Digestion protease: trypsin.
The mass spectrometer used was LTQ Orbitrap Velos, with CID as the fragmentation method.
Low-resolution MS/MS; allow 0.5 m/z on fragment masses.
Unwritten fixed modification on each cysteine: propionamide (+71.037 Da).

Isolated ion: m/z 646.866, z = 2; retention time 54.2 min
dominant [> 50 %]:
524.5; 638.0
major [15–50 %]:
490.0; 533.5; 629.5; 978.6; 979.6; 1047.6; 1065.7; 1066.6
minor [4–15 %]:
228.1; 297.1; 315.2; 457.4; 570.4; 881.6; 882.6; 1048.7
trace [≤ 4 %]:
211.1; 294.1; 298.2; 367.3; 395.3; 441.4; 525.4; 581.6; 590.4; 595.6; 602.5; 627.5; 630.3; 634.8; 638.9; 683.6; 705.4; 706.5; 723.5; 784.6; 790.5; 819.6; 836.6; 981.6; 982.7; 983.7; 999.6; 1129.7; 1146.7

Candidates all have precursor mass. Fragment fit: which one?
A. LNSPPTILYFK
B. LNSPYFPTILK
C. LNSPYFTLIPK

Choice A, LNSPPTILYFK. The b and y ion matches total 18 for A, 11 for B and 10 for C.

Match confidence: 0.99
Fragment assignments: {"b2-17": 211.1, "b2": 228.1, "y2": 294.1, "b3-18": 297.1, "b3": 315.2, "y3": 457.4, "y8^2": 490.0, "y9-18^2": 524.5, "y9^2": 533.5, "y4": 570.4, "y10-18^2": 581.6, "y10^2": 590.4, "prec-18^2": 638.0, "b7-18": 705.4, "b7": 723.5, "y6": 784.6, "b8-17": 819.6, "b8": 836.6, "y7": 881.6, "y7 M+1": 882.6, "y8": 978.6, "y8 M+1": 979.6, "b9-17": 982.7, "b9-17 M+1": 983.7, "b9": 999.6, "y9-18": 1047.6, "y9": 1065.7, "y9 M+1": 1066.6}